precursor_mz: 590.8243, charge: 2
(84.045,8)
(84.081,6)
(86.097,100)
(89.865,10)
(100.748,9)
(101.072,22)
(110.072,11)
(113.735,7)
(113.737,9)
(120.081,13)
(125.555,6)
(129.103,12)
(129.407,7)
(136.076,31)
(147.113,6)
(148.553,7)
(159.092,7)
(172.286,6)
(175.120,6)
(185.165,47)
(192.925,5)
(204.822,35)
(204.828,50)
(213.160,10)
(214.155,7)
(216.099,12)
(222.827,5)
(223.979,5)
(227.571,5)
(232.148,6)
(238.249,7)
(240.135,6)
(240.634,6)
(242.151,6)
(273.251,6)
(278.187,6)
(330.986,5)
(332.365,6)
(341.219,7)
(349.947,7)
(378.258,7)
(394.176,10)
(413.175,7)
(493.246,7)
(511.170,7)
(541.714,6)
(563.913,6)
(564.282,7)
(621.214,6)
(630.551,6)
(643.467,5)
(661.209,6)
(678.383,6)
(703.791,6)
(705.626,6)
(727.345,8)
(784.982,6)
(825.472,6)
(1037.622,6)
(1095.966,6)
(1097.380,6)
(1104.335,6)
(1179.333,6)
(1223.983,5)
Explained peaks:
- 147.113: y1+
- 394.176: y3+
- 493.246: y4+
- 564.282: y5+
- 727.345: y6+
- 213.160: b2+
- 341.219: b3+
- 129.103: y1-H2O+
- 185.165: a2+
- 84.045: immonium Q-NH3
- 84.081: immonium K-NH3
- 86.097: immonium L/I
- 101.072: immonium Q
- 136.076: immonium Y
First choice: LVQLYAVC(cam)SK [near certain, 99%]
Modifications: carbamidomethylation on C8 | Molecular formula: C53H89N13O15S | Calculated mass: 1179.6322 Da | Backbone bonds with an ion: 7 of 9 | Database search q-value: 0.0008 | Precursor neutral mass: 1179.634 Da

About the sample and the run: Peptides were generated by digestion with trypsin. Source instrument: Q Exactive.